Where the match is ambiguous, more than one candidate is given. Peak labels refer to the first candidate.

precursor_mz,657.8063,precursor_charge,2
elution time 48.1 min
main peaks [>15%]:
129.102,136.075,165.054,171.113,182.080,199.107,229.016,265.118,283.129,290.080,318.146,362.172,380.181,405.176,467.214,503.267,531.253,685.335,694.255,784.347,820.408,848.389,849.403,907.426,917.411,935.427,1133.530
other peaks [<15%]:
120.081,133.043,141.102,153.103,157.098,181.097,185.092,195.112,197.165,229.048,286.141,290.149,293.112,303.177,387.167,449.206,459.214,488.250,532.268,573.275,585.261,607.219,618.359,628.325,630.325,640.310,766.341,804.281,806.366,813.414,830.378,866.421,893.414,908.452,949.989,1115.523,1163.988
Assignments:
- y1+ +Y, 182.080
- y2+ +T, 283.129
- y3+ +P, 380.181
- y4+ +S, 467.214
- y7+ +PGY, 784.347
- b4+, 531.253
- b6+ +PG, 685.335
- b7+ +Y, 848.389
- b8+ +S, 935.427
- b10+ +PT, 1133.530
- y2-H2O+, 265.118
- y3-H2O+, 362.172
- y4-H2O+, 449.206
- y7-H2O+, 766.341
- b7-H2O+, 830.378
- b8-H2O+, 917.411
- b8-H2O++, 459.214
- b10-H2O+, 1115.523
- a4+, 503.267
- a8+, 907.426
- int. SP-CO, 157.098
- int. PT-CO, 171.113
- int. PT-H2O, 181.097
- int. SP, 185.092
- int. PT, 199.107
- int. SPT, 286.141
- int. C[Carbamidomethyl]E, 290.080
- int. PGY, 318.146
- int. PGYS, 405.176
- immonium C(cam), 133.043
- immonium Y, 136.075
Candidates:
  KIC[Carbamidomethyl]EPGYSPTY (99%)
Precursor mass error: +1.4 ppm; Bond coverage: 6 of 10; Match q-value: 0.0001; From protein: Cathepsin B (CTSB, P07858); Order taken from the database: K1-E4, P5-G6

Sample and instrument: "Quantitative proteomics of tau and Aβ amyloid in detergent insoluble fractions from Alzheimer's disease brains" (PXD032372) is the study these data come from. Species: Homo sapiens. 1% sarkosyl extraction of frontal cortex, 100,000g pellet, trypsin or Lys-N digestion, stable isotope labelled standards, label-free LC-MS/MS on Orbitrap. The protease used was Lys-N. Instrument: Orbitrap Eclipse, HCD.